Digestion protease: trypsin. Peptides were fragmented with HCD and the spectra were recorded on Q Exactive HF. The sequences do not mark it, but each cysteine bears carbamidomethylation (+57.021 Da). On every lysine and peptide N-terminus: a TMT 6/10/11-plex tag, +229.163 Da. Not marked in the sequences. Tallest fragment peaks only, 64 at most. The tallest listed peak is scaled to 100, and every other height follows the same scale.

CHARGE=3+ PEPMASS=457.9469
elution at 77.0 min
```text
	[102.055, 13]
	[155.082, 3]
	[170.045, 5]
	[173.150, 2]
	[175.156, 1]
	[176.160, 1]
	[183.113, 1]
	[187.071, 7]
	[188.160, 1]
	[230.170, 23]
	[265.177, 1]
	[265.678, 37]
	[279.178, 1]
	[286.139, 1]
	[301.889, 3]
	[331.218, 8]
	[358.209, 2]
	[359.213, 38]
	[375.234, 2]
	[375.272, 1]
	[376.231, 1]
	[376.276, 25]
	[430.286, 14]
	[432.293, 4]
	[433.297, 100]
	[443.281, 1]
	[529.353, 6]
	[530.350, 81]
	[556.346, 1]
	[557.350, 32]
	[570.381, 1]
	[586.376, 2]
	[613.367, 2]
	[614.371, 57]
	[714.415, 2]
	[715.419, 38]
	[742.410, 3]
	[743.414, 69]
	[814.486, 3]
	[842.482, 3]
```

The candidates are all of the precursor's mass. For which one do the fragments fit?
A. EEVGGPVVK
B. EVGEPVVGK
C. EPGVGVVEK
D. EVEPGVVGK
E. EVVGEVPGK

E

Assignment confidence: confident
Annotated peaks: {"imm(E)": 102.06, "int. PG": 155.08, "int. GE": 187.07, "tag ion": 230.17, "y3²⁺": 265.68, "int. VGE": 286.14, "a1": 331.22, "b1": 359.21, "y1": 376.28, "a2": 430.29, "y2": 433.30, "a3": 529.35, "y3": 530.35, "b3": 557.35, "a4": 586.38, "b4": 614.37, "a5": 715.42, "b5": 743.41, "a6": 814.49, "b6": 842.48}